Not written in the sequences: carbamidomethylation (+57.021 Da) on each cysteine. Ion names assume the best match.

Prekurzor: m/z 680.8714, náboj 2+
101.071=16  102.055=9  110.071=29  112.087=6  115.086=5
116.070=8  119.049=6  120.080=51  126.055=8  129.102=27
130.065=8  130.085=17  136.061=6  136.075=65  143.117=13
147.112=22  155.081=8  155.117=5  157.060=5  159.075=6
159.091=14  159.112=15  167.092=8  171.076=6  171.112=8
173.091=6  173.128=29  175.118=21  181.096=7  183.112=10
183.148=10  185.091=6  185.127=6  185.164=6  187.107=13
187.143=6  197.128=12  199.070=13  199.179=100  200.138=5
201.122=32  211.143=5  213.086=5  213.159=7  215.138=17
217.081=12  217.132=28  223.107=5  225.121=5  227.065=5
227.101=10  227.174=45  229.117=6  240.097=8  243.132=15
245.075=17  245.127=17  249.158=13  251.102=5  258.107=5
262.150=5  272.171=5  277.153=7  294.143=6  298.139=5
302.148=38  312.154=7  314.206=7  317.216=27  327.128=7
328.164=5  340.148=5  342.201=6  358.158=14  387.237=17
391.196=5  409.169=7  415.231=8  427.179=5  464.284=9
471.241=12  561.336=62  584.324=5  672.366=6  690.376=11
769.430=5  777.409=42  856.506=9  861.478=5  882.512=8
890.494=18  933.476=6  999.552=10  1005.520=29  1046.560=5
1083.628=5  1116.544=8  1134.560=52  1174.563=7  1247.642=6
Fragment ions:
y1 +K: 147.112
y3 +GL: 317.216
y4 +F: 464.284
y5 +P: 561.336
y6 +E: 690.376
y7 +S: 777.409
y8 +L: 890.494
y9 +D: 1005.520
y10 +E: 1134.560
y11 +L: 1247.642
b2 +LL: 227.174
b4 +ED: 471.241
b5 +L: 584.324
y1-H2O: 129.102
y1-NH3: 130.085
y10-H2O: 1116.544
a2: 199.179
PFG internal: 302.148
LED-H2O internal: 340.148
LED internal: 358.158
PFGL internal: 415.231
imm(E): 102.055
imm(F): 120.080
Putative peptide: LLEDLSEPFGLK 99%
Formula: C63H101N13O20
Precursor error: -0.2 ppm
Share of listed intensity explained: 44%
From protein: Caprin-1 dimerization domain-containing protein (Bm10489, A0A7I4K3Y6)
Residues whose order the peaks leave open: G10-L11

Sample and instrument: The sample analysed here came from Brugia malayi. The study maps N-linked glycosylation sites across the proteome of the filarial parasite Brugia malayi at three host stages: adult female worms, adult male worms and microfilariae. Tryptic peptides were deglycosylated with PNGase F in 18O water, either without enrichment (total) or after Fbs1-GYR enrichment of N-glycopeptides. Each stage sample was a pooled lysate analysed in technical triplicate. The sample: material: microfilariae; time: microfilariae; treatment: PNGase F deglycosylation in 18O water; extract: total tryptic peptides (no enrichment). The protease used was trypsin. Tandem mass spectra were obtained on Q Exactive by means of HCD fragmentation.